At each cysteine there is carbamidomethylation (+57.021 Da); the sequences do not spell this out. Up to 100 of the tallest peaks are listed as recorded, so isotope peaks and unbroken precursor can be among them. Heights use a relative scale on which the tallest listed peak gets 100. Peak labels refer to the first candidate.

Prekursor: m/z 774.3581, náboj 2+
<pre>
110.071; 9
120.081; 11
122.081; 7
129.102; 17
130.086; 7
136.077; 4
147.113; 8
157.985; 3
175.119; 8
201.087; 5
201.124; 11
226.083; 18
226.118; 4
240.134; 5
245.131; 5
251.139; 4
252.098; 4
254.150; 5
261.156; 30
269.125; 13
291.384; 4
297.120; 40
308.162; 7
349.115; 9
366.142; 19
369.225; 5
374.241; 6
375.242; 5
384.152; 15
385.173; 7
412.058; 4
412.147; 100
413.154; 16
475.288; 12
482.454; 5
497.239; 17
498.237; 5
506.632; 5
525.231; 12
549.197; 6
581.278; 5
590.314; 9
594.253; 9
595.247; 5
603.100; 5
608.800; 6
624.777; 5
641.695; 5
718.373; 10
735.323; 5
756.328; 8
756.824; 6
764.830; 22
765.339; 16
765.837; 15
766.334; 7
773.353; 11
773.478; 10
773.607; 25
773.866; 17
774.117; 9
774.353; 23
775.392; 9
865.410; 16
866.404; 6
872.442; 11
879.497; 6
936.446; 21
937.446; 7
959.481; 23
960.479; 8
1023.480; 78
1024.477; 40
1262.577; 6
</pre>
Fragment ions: 147.11 y1, 261.16 y2, 374.24 y3, 475.29 y4, 590.31 y5, 718.37 y6, 865.41 y7, 936.45 y8, 1023.48 y9, 226.08 b2, 297.12 b3, 412.15 b4, 525.23 b5, 129.10 y1-H2O, 130.09 y1-NH3, 959.48 y9-CH4SO, 594.25 b6-H2O, 766.33 b8-CH4SO, 269.13 a3, 384.15 a4, 497.24 a5, 774.35 precursor++, 201.12 int IS, 413.15 b4 isotope, 937.45 y8 isotope, 960.48 y9-CH4SO isotope, 1024.48 y9 isotope
Top hit: (-17.03)-QNADISAM(+15.99)QDTINK - 0.99
Monoisotopic mass: 1546.6933 Da | Explained intensity: 61% | Backbone bonds with an ion: 12 of 13 | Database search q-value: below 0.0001 | Observed mass: 1546.702 Da | Order not shown by the fragments: Q1-N2

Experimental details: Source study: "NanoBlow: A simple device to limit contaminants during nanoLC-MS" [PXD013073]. The sample analysed here came from Mus musculus. The sample: material: brain tryptic digest; dose: 100 ng peptide injected. The enzyme used for digestion was trypsin. Instrument = Q Exactive; fragmentation = HCD.